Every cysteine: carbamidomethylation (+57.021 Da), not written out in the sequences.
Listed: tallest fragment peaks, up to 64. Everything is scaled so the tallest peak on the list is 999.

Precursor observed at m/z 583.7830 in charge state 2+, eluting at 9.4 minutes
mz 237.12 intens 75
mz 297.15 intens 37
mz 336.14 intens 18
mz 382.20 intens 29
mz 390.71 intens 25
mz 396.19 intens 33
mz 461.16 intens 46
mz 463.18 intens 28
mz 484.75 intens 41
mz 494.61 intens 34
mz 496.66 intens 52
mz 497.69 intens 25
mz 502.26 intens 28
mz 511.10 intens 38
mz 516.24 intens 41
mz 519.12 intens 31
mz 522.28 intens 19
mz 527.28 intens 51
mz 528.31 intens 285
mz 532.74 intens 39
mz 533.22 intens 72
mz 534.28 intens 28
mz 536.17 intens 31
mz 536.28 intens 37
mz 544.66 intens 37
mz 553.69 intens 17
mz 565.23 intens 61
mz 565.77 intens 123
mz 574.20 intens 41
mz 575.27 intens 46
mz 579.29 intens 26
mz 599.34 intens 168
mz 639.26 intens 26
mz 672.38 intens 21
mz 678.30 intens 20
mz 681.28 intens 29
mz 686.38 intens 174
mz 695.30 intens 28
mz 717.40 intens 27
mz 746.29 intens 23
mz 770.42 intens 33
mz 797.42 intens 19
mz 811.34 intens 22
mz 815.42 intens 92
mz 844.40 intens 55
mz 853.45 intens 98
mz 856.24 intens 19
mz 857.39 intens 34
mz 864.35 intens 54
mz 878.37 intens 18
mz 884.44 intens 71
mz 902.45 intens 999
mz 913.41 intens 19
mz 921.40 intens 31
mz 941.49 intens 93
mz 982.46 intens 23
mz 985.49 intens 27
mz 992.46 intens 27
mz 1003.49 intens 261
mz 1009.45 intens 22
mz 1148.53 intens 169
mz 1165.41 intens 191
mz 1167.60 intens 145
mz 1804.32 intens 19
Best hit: YTSESAPQGVK [99%]
Mods: none; Formula: C50H79N13O19; Monoisotopic mass: 1165.5615 Da; Mass error: -8.6 ppm; Matched intensity: 50%; Protein match: Arp2/3 complex 34 kDa subunit (PDIGIT_LOCUS4640, A0A9W4XNI5); Protein positions: 223-233; Measured neutral mass: 1165.551 Da; Residues the ladder does not order: P7-K11
What each peak is: 297.15 internal APQ, 463.18 b4-18, 502.26 y10^2, 528.31 y5, 575.27 p-17^2, 599.34 y6, 639.26 b6, 686.38 y7, 797.42 y8-18, 815.42 y8, 884.44 y9-18, 902.45 y9, 985.49 y10-18, 1003.49 y10

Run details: Sample organism: Periconia digitata. Recorded for this sample: strain: Y3 (CNCM I-4278); material: mycelium. The digestion used trypsin. Measurements were performed with timsTOF Pro as the instrument.